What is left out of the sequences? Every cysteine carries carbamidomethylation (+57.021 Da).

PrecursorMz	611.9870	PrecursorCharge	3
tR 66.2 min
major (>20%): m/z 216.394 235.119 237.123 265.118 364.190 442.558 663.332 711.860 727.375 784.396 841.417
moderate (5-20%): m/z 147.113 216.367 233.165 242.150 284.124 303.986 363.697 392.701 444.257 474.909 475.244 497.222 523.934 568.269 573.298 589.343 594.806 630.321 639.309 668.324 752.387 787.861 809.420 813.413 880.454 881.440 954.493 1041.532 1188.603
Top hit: AGLPGEAAAAALGGPGETPAR
Match confidence: 90%
Not ruled out: none in contention
Modified residues: none
Formula: C78H128N24O27
Mass error: +0.6 ppm
Bonds covered: 9 of 20
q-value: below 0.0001
Protein match: RAB11-binding protein RELCH (RELCH, A0A3Q1M6S1)
Location: 67-87
Measured neutral mass: 1832.939 Da
Order taken from the database: A1-L3, P4-A10, T18-R21
Marked peaks: 242.150 b3, 284.124 internal PGE, 364.190 y7++, 392.701 y8++, 444.257 y4, 573.298 y5, 630.321 y6, 727.375 y7, 784.396 y8, 809.420 b10, 841.417 y9, 880.454 b11, 954.493 y10

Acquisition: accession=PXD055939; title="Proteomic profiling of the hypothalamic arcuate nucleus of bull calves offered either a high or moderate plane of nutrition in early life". The sample was sourced from Bos taurus. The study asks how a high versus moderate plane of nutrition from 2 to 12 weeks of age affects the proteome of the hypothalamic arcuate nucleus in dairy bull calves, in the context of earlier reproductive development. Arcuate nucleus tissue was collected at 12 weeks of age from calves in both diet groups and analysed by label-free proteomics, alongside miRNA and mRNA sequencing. Experimental condition: material: hypothalamic arcuate nucleus. The proteins underwent trypsin digestion. Instrument: Q Exactive HF, HCD.